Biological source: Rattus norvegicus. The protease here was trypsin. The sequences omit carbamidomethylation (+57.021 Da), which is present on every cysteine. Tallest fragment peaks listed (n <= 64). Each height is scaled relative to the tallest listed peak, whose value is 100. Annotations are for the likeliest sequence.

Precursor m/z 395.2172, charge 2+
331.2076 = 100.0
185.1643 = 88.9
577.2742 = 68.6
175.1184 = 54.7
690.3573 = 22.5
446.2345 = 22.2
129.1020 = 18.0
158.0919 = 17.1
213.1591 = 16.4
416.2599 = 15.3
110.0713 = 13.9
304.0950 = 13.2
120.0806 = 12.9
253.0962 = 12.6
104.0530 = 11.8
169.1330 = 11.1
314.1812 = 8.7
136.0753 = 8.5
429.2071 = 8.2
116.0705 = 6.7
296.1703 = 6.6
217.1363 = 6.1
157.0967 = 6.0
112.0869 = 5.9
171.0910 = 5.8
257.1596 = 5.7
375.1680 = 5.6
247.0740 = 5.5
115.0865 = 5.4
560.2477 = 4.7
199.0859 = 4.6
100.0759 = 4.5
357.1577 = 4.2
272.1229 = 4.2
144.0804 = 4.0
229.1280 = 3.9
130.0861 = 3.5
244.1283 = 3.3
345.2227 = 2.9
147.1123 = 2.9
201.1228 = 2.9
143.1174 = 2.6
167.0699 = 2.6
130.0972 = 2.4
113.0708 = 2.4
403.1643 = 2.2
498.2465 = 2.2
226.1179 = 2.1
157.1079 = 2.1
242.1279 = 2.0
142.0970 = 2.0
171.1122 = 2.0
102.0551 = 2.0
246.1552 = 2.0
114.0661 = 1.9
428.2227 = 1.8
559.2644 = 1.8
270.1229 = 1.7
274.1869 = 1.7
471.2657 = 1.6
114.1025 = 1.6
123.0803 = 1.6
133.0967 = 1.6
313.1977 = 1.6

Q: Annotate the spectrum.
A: 331.2076 (y(3)) | 185.1643 (a(2)) | 577.2742 (y(5)) | 175.1184 (y(1)) | 690.3573 (y(6)) | 446.2345 (y(4)) | 129.1020 (internal GV-CO) | 158.0919 (y(1)-NH3) | 213.1591 (b(2)) | 304.0950 (internal MDG) | 104.0530 (M immonium) | 314.1812 (y(3)-NH3) | 429.2071 (y(4)-NH3) | 157.0967 (internal GV) | 112.0869 (R-NH3 immonium) | 257.1596 (y(2)-NH3) | 247.0740 (internal MD) | 560.2477 (y(5)-NH3) | 272.1229 (internal DGV) | 403.1643 (internal MDGV) | 157.1079 (y(1)-H2O) | 428.2227 (y(4)-H2O) | 559.2644 (y(5)-H2O) | 274.1869 (y(2)) | 313.1977 (y(3)-H2O)

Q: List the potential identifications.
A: VLMDGVR - 99%

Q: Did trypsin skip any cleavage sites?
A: No, none.